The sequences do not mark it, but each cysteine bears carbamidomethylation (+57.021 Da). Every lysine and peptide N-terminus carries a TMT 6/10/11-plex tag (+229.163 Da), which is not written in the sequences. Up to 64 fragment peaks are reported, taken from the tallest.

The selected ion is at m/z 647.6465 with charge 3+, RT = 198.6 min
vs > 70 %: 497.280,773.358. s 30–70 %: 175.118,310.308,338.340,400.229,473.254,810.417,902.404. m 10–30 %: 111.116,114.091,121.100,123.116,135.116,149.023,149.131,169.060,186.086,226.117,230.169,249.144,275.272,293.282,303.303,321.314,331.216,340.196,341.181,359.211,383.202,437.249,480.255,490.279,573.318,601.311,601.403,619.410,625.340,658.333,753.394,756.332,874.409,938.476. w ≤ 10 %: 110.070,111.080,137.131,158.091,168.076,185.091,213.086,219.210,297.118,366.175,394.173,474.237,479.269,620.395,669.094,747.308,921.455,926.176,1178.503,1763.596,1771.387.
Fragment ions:
175.118 → y1
400.229 → y3
497.280 → y4
249.144 → y4 2+
625.340 → y5
753.394 → y6
810.417 → y7
938.476 → y8
359.211 → b1
473.254 → b2
601.311 → b3
658.333 → b4
773.358 → b5
902.404 → b6
158.091 → y1-NH3
383.202 → y3-NH3
479.269 → y4-H2O
480.255 → y4-NH3
921.455 → y8-NH3
756.332 → b5-NH3
331.216 → a1
573.318 → a3
874.409 → a6
186.086 → internal QG
226.117 → internal QP
230.169 → cleaved tag
Sequence: ENQGDETQGQQPPQR
ID confidence: almost certain
Alternative assignments: none close
Explained intensity: 58%
Bond coverage: 13 of 14
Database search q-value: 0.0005
Source protein: Y-box-binding protein 1 (YBX1, P67809)
Protein positions: 265-279
Species: Homo sapiens

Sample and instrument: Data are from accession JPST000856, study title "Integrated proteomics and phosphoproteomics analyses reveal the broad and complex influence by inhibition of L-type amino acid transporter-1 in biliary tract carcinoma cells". Source species: Homo sapiens. Protein cleavage by trypsin. Instrument used: Q Exactive.